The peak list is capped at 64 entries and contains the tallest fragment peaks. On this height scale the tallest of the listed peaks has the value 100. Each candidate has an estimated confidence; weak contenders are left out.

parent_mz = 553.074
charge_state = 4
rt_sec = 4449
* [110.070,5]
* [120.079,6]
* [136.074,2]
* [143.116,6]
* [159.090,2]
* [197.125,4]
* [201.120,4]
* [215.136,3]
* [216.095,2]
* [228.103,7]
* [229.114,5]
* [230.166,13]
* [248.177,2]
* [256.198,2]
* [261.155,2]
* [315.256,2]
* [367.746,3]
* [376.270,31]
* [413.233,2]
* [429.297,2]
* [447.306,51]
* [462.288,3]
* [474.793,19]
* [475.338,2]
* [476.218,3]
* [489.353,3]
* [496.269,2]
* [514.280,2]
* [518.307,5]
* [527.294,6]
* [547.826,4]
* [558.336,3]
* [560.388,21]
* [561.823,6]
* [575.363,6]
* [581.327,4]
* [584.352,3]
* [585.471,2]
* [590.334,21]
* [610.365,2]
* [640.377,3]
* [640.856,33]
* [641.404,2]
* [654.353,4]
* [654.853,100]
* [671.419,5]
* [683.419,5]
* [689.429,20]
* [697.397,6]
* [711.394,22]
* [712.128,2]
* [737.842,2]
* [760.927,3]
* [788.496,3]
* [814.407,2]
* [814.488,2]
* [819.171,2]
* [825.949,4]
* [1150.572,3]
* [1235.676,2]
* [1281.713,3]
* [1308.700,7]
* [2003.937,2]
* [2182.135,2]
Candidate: (tmt)-FK(tmt)VDSSGEIVELAK(tmt) (secure)
Modified residues: a TMT 6/10/11-plex tag on the N-terminus, a TMT 6/10/11-plex tag on K2 and a TMT 6/10/11-plex tag on K14
Calculated mass: 2208.2974 Da
Species: Mus musculus
Residues the ladder does not order: F1-K2, V3-D4
Interpreted peaks: 120.079 Imm-F; 201.120 VE-28 internal; 229.114 VE internal; 230.166 intact tag; 367.746 b_2^2+; 376.270 y_1; 413.233 VELA internal; 429.297 y_2-18; 447.306 y_2; 474.793 b_4^2+; 518.307 b_5^2+; 560.388 y_3; 561.823 b_6^2+; 581.327 b_7-18^2+; 590.334 b_7^2+; 654.853 b_8^2+; 671.419 y_4-18; 689.429 y_4; 711.394 b_9^2+; 760.927 b_10^2+; 788.496 y_5; 1308.700 b_8

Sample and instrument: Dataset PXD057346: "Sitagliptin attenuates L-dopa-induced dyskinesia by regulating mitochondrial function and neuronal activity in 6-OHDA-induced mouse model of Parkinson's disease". The sample under study is from Mus musculus. The sample: run type: fraction series; material: striatum; mixed conditions: vehicle + L-dopa and sitagliptin + L-dopa; fraction: fraction 07. The proteins were cleaved with trypsin. Instrument: Orbitrap Exploris 240, HCD.